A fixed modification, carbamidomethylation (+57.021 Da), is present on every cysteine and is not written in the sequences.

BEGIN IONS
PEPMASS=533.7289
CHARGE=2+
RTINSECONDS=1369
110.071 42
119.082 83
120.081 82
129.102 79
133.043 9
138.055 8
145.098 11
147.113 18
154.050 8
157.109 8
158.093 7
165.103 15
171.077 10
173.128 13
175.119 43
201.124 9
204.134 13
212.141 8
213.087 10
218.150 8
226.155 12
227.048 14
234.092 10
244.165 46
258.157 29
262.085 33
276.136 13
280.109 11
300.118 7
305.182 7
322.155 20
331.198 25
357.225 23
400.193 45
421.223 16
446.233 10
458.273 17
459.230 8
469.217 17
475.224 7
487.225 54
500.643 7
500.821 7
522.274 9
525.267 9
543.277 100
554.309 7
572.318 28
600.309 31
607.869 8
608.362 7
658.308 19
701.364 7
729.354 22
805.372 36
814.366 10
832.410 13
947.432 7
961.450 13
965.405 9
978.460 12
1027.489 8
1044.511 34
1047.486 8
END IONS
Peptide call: TCFDPDSPK
Chance of being right: 0.99
Mods: only the fixed ones; Monoisotopic mass: 1065.4437 Da; Precursor mass error: -0.4 ppm; From protein: Pappalysin-2 (PAPPA2, Q9BXP8); Organism: Homo sapiens; Measured neutral mass: 1065.443 Da; Residues the ladder does not order: P5-D6
Labelled peaks: y5 (543.28), imm F (120.08), y1-H2O (129.10), y2 (244.17), y7 (805.37), b2 (262.09), y3 (331.20), y6 (658.31), y1 (147.11), y2-H2O (226.16), a2 (234.09), imm C(cam) (133.04), y5-H2O (525.27), y8 (965.41), internal-PDS (300.12)
Likely co-fragmented peptide: RQDSLESM[Oxidation]KFGDSNTVM[Oxidation]R/4 at m/z 534.00, with y1 (175.12), y2 (322.16), b3 (400.19), y3 (421.22), b4 (487.23), y4 (522.27), b5 (600.31), b6 (729.35)

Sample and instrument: Species sampled: Homo sapiens. Sample conditions: material: urine; method: Orbitrap Exploris 480, FAIMS 3 compensation voltages, 180 min gradient. Protease for the digest: trypsin. Fragmentation = HCD.